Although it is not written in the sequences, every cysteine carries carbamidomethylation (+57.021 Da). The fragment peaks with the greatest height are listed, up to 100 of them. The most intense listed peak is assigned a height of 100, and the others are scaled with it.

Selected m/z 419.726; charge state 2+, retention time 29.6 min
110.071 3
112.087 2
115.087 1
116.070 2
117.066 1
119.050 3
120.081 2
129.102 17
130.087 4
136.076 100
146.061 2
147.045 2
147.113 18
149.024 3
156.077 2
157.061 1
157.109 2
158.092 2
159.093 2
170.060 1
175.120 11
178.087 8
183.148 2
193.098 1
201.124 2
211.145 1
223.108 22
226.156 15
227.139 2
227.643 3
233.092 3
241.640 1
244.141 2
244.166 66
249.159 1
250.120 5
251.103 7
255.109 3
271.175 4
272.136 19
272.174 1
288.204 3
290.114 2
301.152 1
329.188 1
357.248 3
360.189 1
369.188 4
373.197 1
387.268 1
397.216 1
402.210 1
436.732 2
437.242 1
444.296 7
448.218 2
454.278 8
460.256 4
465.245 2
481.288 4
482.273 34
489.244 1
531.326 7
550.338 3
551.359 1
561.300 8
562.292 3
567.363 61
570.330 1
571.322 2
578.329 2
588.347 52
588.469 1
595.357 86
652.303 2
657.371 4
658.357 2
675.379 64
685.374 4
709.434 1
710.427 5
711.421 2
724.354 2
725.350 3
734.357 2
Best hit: YSGSGVLR (confidence 0.99)
Calculated monoisotopic mass: 837.4345 Da | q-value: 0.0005 | Observed mass: 837.437 Da | Peptide ends: one end was not made by the enzyme | Stretches of unproven order: none
Peak labels: Imm-R-NH3 at 112.087, Imm-Y at 136.076, y1-H2O at 157.109, y1-NH3 at 158.092, y1 at 175.120, a2 at 223.108, b2-H2O at 233.092, b2 at 251.103, y2-NH3 at 271.175, y2 at 288.204, b3-H2O at 290.114, int GSGV at 301.152, y7-H2O(2+) at 329.188, y3 at 387.268, y4 at 444.296, y5 at 531.326, y6-H2O at 570.330, y6-NH3 at 571.322, y6 at 588.347, y7-H2O at 657.371, y7-NH3 at 658.357, y7 at 675.379

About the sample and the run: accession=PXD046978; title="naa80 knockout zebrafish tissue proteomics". The sample was taken from Danio rerio. The peptides come from proteins digested with trypsin. Spectra from Orbitrap Exploris 480, fragmentation method HCD.